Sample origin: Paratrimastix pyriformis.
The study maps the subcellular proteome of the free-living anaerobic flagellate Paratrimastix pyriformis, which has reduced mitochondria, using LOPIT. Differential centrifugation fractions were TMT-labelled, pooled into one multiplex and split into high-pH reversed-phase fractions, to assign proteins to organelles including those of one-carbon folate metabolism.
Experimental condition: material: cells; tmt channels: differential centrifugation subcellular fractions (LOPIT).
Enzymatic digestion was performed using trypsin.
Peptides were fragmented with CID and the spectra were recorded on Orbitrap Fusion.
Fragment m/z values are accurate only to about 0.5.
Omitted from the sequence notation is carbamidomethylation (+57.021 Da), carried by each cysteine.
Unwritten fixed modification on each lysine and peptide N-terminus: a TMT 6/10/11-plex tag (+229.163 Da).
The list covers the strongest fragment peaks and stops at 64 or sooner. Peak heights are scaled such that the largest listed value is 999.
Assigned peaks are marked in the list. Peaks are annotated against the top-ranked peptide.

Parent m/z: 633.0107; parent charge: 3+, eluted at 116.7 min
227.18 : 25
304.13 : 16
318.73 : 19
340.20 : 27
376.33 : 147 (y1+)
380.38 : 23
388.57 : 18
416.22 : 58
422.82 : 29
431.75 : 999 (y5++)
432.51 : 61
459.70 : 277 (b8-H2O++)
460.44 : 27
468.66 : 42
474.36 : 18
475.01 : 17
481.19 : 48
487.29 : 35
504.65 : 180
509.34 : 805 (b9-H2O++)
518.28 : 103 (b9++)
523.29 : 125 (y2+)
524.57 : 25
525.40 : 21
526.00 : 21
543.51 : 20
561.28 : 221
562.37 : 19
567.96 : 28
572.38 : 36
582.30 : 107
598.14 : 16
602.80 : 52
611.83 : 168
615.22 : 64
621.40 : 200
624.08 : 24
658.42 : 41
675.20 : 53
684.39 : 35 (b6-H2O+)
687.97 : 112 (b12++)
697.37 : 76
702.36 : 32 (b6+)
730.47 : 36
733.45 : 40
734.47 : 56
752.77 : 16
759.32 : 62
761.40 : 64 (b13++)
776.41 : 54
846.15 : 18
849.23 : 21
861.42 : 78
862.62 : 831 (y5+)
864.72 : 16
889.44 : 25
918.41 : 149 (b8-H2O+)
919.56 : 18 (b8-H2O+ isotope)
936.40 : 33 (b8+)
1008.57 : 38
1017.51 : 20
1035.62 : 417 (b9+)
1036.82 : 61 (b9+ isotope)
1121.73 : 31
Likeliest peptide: GGN[+0.9840]GVSFSVPEIM[+15.9949]K
Confidence in the match: 95%
Elemental formula: C78[13C]8H139N17[15N]2O26S
Calculated monoisotopic mass: 1896.0068 Da
Matched intensity: 64%
Bond coverage: 5 of 13
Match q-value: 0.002
Order not shown by the fragments: G1-S6, F7-S8, P10-I12